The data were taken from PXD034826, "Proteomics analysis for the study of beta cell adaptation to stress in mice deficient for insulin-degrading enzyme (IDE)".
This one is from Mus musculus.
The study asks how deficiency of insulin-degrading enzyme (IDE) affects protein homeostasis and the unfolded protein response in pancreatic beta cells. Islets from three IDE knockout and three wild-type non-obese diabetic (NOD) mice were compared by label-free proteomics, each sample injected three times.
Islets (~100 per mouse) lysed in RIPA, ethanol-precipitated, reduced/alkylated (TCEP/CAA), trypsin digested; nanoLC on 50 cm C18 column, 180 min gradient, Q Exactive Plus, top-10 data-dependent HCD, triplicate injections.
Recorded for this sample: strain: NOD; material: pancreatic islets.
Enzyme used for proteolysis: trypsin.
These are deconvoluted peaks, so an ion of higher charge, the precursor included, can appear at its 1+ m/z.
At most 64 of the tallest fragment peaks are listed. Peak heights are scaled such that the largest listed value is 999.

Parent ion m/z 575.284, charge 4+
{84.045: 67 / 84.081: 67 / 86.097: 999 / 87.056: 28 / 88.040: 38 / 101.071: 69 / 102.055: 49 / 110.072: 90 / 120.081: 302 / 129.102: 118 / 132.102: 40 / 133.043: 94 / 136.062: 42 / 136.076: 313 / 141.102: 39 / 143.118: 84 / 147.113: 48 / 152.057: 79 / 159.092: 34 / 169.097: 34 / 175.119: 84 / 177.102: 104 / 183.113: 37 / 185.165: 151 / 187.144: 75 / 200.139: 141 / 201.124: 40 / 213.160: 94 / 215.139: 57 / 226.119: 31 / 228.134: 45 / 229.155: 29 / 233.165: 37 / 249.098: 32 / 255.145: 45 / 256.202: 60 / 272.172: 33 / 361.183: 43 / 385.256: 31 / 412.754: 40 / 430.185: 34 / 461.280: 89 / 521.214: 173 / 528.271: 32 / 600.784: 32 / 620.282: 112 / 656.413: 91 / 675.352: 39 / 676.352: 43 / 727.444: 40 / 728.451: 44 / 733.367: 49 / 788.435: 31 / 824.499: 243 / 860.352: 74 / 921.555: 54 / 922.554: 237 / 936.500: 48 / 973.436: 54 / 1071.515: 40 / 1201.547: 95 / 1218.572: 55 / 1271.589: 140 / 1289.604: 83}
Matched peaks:
mz,ion
175.12,y1
361.18,y3
521.21,y4
620.28,y5
733.37,y6
1218.57,b10
1289.60,b11
249.10,b2-NH3
860.35,b7-NH3
430.19,b7-H2O++
973.44,b8-NH3
1071.52,b9-H2O
1201.55,b10-NH3
600.78,b10-H2O++
1271.59,b11-H2O
101.07,a1
185.17,internal LV-CO
213.16,internal LV
461.28,internal ALYL
84.05,E-H2O immonium
86.10,L/I immonium
102.06,E immonium
110.07,H immonium
133.04,C(cam) immonium
136.08,Y immonium
Sequence: QHLC(cam)GSH(cam)LVEALYLVC(cam)GER (less likely, 20%); alternatively (cam)-QHLC(cam)GSHLVEALYLVC(cam)GER (less likely, 5%); alternatively something unlisted (more likely than not, 75%)
Precursor neutral mass: 2297.107 Da